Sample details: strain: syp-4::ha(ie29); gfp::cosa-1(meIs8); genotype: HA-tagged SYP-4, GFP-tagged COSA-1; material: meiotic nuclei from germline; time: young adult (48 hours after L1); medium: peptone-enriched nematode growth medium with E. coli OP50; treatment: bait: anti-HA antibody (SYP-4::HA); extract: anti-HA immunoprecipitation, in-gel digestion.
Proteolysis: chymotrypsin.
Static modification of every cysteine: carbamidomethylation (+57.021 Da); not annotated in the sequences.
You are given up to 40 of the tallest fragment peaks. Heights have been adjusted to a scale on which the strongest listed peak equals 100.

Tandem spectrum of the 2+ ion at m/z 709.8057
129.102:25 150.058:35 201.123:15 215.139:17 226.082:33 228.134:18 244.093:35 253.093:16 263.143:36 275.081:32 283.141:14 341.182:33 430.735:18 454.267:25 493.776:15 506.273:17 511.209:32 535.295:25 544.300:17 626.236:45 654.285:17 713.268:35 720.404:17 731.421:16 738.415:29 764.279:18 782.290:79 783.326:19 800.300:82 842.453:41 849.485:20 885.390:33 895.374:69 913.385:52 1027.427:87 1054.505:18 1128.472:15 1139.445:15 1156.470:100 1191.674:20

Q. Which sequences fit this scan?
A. NCVHDSSINELM
Chance of being right: 99%

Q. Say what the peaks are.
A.
150.058: y(1)
201.123: SI internal
226.082: NE-H2O internal
228.134: IN internal
244.093: NE internal
253.093: HD internal
263.143: y(2)
275.081: b(2)
511.209: b(4)
626.236: b(5)
713.268: b(6)
782.290: b(7)-H2O
800.300: b(7)
885.390: a(8)
895.374: b(8)-H2O
913.385: b(8)
1027.427: b(9)
1128.472: a(10)
1139.445: b(10)-NH3
1156.470: b(10)

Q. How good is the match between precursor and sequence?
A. The error is +0.2 ppm, given a calculated m/z of 709.8056.

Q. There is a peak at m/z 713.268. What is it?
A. The identity of the m/z 713.268 peak is b(6): the first 6 residues (NCVHDS), charge 1+.

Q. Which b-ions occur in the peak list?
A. b2, b4, b5, b6, b7, b8, b9 and b10.

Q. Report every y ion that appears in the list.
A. y1 and y2.